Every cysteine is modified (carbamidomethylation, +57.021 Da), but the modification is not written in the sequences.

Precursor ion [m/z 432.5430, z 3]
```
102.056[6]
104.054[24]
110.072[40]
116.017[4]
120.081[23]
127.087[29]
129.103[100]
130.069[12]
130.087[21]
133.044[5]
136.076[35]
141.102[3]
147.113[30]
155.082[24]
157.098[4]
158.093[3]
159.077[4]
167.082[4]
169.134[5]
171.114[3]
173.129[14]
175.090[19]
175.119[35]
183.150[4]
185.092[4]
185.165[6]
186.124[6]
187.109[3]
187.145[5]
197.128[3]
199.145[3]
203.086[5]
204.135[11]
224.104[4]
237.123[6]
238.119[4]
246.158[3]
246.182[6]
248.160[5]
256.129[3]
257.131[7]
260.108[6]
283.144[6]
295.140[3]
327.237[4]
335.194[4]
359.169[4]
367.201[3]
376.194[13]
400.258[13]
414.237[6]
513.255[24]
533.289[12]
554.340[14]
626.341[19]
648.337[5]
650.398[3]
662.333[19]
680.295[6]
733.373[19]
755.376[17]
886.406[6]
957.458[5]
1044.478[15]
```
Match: PGPSAMEIHNSR
Certainty: 99%
Monoisotopic mass: 1294.6088 Da | Mass error: -1.3 ppm | Matched intensity: 37% | Cleavages seen: 9 of 11 | Source protein: non-specific serine/threonine protein kinase (ck-1b, V5IKR9) | Residues: 322-333 | Taxon: Neurospora crassa | Residues whose order the peaks leave open: P1-G2, N10-S11
Matched peaks: 110.072: immonium H, 175.119: y1, 127.087: a2, 155.082: b2, 104.054: immonium M, 513.255: y4, 626.341: y5, 755.376: y6, 1044.478: y9, 376.194: y3, 257.131: y4(2+), 102.056: immonium E, 886.406: y7, 957.458: y8, 359.169: y3-NH3, 238.119: internal PSA-H2O, 256.129: internal PSA, 158.093: y1-NH3

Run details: The sample was obtained from Neurospora crassa. Experimental condition: strain: FGSC 2489; genotype: wild type; medium: Vogel's salts, pre-grown on 2% sucrose; treatment: D-xylose; dose: 2 mM; time: 2 minute. Digestion protease: trypsin. For these measurements the instrument was Q Exactive.